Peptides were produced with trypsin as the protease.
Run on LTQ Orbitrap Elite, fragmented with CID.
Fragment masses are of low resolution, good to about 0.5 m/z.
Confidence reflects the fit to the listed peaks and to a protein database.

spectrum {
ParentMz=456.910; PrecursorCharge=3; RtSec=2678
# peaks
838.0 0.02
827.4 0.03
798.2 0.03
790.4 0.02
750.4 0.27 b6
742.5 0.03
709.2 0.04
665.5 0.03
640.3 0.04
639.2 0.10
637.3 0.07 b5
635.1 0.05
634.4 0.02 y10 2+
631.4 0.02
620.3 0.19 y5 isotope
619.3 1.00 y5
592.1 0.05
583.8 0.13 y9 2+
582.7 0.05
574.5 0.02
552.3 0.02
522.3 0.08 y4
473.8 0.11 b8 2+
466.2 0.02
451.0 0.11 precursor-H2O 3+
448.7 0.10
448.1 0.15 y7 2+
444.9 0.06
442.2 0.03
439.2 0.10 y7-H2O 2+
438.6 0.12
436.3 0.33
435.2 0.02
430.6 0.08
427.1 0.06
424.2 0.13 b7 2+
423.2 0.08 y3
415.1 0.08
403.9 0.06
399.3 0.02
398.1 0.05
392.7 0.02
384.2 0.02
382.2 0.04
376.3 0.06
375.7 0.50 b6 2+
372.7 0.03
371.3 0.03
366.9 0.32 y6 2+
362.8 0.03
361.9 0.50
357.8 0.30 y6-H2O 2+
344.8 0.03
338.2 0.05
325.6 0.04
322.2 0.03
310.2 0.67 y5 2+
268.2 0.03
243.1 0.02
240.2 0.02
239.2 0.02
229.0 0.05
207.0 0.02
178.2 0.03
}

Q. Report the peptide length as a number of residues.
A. A total of 11 residues.

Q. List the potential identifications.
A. TTDRYLPVFEK (99%)